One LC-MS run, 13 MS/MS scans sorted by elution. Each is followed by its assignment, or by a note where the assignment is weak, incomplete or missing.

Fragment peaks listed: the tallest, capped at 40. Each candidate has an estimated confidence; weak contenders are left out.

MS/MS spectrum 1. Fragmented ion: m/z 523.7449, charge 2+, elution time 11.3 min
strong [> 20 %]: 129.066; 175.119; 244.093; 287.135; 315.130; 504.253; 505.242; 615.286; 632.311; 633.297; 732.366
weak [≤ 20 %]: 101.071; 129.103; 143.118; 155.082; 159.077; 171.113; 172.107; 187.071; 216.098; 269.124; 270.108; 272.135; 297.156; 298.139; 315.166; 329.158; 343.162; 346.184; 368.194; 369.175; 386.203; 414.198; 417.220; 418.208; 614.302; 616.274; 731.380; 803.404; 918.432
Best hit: AGDAVQ[Deamidated]SAGNR [fairly high]
Modifications: deamidation on Q6
Monoisotopic mass: 1045.4789 Da
Bond coverage: 8 of 10
Interpreted peaks:
y6 633.30
b3 244.09
y5 504.25
b4 315.13
y7 732.37
a4 287.14
b2 129.07
y1 175.12
y6-H2O 615.29
a5 386.20
y8 803.40
internal SA 159.08
y6-NH3 616.27
y4 417.22
a2 101.07
y3 346.18
internal AV-CO 143.12
internal AV 171.11
internal DA 187.07
b5 414.20
y9 918.43
a3 216.10
internal GDAV 343.16
y3-NH3 329.16
y2-NH3 272.14

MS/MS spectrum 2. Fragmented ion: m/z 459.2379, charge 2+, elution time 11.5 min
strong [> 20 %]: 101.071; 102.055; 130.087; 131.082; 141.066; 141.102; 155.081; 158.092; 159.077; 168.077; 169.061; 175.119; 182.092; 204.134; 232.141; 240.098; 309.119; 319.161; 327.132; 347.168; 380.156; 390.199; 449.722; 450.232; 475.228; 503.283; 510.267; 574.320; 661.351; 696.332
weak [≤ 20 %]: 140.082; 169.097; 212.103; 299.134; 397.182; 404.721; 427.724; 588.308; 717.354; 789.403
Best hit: QGASALADK[Carbamidomethyl] [low] or QGASALAD[Carbamidomethyl]K [very low]
Interpreted peaks (top candidate):
y3 390.20
y1 204.13
y2 319.16
parent-H2O^2 450.23
y4 503.28
y5 574.32
internal AS-CO 131.08
internal AS-H2O 141.07
a1 101.07
b2-H2O 168.08
internal AS 159.08
b8-H2O 696.33
b6-H2O 510.27
b4-NH3 327.13
b3-NH3 240.10
y6 661.35
b2-NH3 169.06
a2 158.09
b5-H2O 397.18
y8 789.40

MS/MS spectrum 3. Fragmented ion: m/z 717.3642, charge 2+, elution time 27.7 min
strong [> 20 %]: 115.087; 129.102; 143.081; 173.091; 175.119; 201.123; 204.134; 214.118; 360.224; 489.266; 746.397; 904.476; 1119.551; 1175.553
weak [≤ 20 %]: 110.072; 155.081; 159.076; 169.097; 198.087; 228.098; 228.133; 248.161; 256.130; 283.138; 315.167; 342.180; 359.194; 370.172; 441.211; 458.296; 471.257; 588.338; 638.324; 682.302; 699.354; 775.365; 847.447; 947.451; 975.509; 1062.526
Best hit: no peptide assigned

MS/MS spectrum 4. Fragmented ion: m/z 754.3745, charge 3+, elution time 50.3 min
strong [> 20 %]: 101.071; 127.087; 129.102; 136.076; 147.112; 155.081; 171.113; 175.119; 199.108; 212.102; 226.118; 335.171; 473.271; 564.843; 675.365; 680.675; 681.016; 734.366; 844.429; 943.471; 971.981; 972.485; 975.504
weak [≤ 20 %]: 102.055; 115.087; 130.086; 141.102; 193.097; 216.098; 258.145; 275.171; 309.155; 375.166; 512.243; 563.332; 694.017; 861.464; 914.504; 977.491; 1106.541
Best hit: YGPGPTPEATADKNSVTTPTQK picked at isotope +1 [fairly high]
Modifications: none
Monoisotopic mass: 2259.1019 Da
Bond coverage: 10 of 21
Interpreted peaks:
y16^2 844.43
y1-H2O 129.10
Imm-Y 136.08
internal GP 155.08
y4 473.27
y19^2 isotope 972.49
y6 675.37
y1 147.11
y19^2 971.98
y20^3 680.68
internal GP-CO 127.09
y9 975.50
Imm-Q 101.07
internal PT-CO 171.11
internal PT 199.11
y18^2 943.47
internal GPG 212.10
a2 193.10
y1-NH3 130.09
Imm-E 102.06
y8 861.46
y2-NH3 258.15
b4 375.17
y2 275.17
internal GPGP 309.16

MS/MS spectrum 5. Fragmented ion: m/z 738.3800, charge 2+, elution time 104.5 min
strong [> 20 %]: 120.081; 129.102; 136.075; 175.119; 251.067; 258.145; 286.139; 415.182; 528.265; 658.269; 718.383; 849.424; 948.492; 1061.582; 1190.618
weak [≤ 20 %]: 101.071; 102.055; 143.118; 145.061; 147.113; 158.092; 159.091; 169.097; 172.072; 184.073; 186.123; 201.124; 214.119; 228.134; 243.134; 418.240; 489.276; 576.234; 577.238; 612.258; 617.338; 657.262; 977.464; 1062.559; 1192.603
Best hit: [Carbamidomethyl]-DIELVMTQAGVSR [low] or D[Carbamidomethyl]IELVMTQAGVSR [very low]
Interpreted peaks (top candidate):
a2 258.15
b3 415.18
y8 849.42
b2 286.14
y9 948.49
y11 1190.62
y1 175.12
b4 528.27
y7 718.38
y10 1061.58
y5 489.28
y6 617.34
Imm-Q 101.07
Imm-E 102.06
internal IE 243.13
internal AGV 228.13
y4 418.24
a1 145.06
y1-NH3 158.09

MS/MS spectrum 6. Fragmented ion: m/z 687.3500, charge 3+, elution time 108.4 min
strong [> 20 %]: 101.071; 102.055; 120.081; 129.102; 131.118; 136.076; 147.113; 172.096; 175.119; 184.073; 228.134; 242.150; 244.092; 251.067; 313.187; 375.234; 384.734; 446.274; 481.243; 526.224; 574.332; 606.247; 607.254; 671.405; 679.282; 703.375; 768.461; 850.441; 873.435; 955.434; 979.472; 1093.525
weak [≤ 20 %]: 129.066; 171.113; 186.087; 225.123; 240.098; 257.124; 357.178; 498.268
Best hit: LQAANLDQLNQ[Deamidated]FEQATVR [low] or LQAANLDQLN[Deamidated]QFEQATVR [very low]
Interpreted peaks (top candidate):
Imm-F 120.08
y6 703.38
y7 850.44
y5 574.33
y1 175.12
b2 242.15
y9 1093.53
Imm-Q 101.07
y3 375.23
Imm-E 102.06
y8 979.47
y4 446.27
b3 313.19
b5-NH3 481.24
internal AAN 257.12
b5 498.27
b2-NH3 225.12
internal LDQ 357.18

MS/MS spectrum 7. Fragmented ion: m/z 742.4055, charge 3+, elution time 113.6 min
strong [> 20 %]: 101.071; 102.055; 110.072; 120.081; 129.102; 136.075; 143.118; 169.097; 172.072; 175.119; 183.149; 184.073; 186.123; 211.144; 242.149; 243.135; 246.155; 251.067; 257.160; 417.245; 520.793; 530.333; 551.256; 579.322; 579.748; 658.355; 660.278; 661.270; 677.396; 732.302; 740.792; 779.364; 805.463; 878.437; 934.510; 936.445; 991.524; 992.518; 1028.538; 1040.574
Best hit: LQQSVGAGGSVSLPLVQLEDAR picked at isotope +1 [low]
Interpreted peaks:
y9 1040.57
Imm-E 102.06
y1 175.12
y2 246.16
Imm-Q 101.07
y9^2 520.79
b2 242.15

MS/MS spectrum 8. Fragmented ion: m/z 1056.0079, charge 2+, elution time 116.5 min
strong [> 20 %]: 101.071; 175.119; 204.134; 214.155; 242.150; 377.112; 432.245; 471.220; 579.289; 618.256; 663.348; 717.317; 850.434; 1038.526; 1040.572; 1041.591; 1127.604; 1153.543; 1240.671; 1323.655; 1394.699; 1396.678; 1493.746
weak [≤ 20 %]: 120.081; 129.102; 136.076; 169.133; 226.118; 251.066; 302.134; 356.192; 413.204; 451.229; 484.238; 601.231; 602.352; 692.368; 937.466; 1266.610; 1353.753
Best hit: [Carbamidomethyl]-AINDM[Oxidation]VAGLDTSSALGAFER [medium]
Interpreted peaks:
y14 1394.70
y13 1323.66
a2 214.16
y11 1153.54
b4 471.22
internal NDM[Oxidation] 377.11
a1 101.07
y5 579.29
y10 1038.53
b5 618.26
b2 242.15
y1 175.12
b6 717.32
y15 1493.75
y8 850.43
y9 937.47
y3 451.23
y6 692.37
b5-NH3 601.23
Imm-F 120.08
b3 356.19
y12 1266.61

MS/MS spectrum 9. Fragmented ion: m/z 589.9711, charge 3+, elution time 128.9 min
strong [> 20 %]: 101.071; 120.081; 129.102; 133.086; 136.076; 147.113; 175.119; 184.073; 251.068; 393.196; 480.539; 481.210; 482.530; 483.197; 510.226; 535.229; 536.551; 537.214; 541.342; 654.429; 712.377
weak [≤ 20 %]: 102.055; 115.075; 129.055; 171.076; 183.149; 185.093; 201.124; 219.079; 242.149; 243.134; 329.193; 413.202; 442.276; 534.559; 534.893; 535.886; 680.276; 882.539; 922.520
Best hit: DMQQLQTPLNFYLR picked at isotope +1 [low]
Interpreted peaks:
Imm-F 120.08
Imm-Y 136.08
y1 175.12
Imm-Q 101.07
y5 712.38
y7 922.52
a2 219.08

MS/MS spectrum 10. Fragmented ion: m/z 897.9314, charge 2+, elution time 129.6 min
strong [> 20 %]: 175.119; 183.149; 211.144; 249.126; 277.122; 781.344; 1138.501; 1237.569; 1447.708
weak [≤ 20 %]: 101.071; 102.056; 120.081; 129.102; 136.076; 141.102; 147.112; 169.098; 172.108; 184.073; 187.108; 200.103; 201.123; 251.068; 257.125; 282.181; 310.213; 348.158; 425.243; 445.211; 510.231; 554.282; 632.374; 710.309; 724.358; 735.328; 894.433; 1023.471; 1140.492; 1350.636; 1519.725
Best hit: M[Dioxidation]IAPLVDEIAAEYGDR [fairly high]
Modifications: dioxidation on M1
Monoisotopic mass: 1793.8506 Da
Bond coverage: 11 of 15
Interpreted peaks:
a2 249.13
b2 277.12
y13 1447.71
y10 1138.50
y11 1237.57
y7 781.34
internal PL 211.14
internal PL-CO 183.15
y1 175.12
y9 1023.47
y13^2 724.36
y4 510.23
b3 348.16
y6 710.31
Imm-Y 136.08
y8 894.43
internal AP 169.10
b4 445.21
internal AP-CO 141.10
internal IAP 282.18
internal PLV 310.21
internal PLVDE 554.28
Imm-E 102.06

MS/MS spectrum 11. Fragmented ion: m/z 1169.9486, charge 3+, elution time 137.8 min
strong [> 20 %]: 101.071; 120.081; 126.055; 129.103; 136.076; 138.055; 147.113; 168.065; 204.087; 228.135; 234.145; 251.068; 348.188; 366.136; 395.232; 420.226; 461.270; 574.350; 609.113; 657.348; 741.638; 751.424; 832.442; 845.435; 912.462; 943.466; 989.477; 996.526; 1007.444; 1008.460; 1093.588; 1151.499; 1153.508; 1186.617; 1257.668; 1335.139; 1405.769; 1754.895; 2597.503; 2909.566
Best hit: LPTTPPPQPGTVAPWTTEQTAQIVM[Oxidation]SSVLLNSK picked at isotope +2 [fairly high]
Modifications: oxidation on M25
Monoisotopic mass: 3504.8174 Da
Bond coverage: 9 of 32
Interpreted peaks:
b13 1257.67
y3 348.19
y10 1093.59
b8 832.44
y1 147.11
y2 234.15
y1-H2O 129.10
internal PPPQ 420.23
y4 461.27
b4-H2O 395.23
y13 1405.77
Imm-Q 101.07
y5 574.35

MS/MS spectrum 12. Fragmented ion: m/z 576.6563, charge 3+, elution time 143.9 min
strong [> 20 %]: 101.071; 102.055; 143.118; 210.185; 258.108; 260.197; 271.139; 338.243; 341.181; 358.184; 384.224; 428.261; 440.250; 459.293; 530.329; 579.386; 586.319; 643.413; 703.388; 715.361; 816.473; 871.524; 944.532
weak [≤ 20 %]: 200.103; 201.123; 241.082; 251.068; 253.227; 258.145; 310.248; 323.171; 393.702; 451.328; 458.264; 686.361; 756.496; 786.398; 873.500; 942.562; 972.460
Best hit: [Carbamidomethyl]-ISTVQEAADLIAAQIK [medium]
Interpreted peaks:
y5 530.33
y6 643.41
b6 715.36
a1 143.12
b4-H2O 440.25
b3-H2O 341.18
y4 459.29
internal AAQ 271.14
Imm-Q 101.07
internal QE 258.11
b5 586.32
y8 871.52
Imm-E 102.06
internal IAAQ 384.22
y2 260.20
b7 786.40
y7 756.50
b2 258.15
b4 458.26
y9 942.56
b9 972.46
internal AQ 200.10
internal TV 201.12

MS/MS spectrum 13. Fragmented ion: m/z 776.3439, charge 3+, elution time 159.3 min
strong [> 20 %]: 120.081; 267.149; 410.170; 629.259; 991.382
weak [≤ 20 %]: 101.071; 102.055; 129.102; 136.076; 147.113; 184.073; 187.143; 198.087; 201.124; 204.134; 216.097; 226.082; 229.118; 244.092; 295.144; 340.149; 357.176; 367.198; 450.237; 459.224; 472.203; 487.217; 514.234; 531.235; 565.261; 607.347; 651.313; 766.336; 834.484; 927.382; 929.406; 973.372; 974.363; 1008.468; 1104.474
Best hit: FFDLQDLENTIGSW[Dioxidation]DM[Oxidation]YGK [fairly high]
Modifications: dioxidation on W14 and oxidation on M16
Monoisotopic mass: 2326.0100 Da
Bond coverage: 12 of 18
Interpreted peaks:
Imm-F 120.08
a2 267.15
y8 991.38
b3 410.17
y5 629.26
y8-CH4SO 927.38
y5-CH4SO 565.26
b2 295.14
y2 204.13
internal DLQ 357.18
b6 766.34
internal DL-CO 201.12
internal QD 244.09
y3 367.20
internal DL 229.12
internal DLQD 472.20
internal NT-H2O 198.09
y8-H2O 973.37
y4 514.23
y1 147.11
y1-H2O 129.10
internal NT 216.10
Imm-E 102.06
Imm-Y 136.08
Imm-Q 101.07
y4-CH4SO 450.24
b5 651.31
b8 1008.47
y8-NH3 974.36
y9 1104.47

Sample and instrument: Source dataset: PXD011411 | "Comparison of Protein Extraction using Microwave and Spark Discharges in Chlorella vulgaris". Taxon: Chlorella vulgaris. Digestion was done with trypsin. Instrument = Q Exactive; fragmentation = HCD.